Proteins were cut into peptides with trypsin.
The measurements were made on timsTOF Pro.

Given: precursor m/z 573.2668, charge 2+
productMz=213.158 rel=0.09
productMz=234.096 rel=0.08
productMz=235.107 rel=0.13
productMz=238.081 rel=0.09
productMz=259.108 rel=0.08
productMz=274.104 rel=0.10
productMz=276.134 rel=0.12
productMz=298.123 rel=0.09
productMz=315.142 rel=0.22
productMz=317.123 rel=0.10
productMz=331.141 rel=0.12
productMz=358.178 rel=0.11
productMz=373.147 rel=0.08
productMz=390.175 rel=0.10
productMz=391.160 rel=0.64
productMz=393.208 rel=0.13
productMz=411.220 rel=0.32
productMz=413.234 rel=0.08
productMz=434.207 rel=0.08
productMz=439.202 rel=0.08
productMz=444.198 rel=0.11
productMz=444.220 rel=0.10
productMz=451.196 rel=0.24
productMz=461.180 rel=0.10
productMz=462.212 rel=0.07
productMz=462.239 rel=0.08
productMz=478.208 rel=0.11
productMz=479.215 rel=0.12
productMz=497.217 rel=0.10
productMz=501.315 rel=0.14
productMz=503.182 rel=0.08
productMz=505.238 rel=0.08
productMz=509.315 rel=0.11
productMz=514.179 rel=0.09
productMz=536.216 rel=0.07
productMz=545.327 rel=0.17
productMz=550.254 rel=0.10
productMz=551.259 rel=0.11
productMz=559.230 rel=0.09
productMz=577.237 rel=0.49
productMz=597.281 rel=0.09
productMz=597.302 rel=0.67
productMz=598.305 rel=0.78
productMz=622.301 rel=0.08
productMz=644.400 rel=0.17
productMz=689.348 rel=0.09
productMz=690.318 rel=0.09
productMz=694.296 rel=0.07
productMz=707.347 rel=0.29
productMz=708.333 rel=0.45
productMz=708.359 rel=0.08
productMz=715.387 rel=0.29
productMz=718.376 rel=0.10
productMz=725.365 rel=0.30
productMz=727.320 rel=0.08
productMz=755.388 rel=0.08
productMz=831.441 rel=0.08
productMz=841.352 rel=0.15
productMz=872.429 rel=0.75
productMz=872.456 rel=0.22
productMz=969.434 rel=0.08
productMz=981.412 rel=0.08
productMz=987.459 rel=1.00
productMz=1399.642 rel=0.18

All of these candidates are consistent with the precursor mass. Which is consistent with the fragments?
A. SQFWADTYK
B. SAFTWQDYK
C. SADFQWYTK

C, peptide SADFQWYTK.

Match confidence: 0.99
Peak labels: b(3)+ at 274.10, internal DFQ at 391.16, y(3)-H2O+ at 393.21, y(3)+ at 411.22, internal WYT at 451.20, internal FQW at 462.21, internal QWY at 478.21, internal DFQW at 577.24, y(4)+ at 597.30, y(5)-H2O+ at 707.35, y(5)-NH3+ at 708.33, y(5)+ at 725.37, y(6)+ at 872.43, y(7)-H2O+ at 969.43, b(8)-H2O+ at 981.41, y(7)+ at 987.46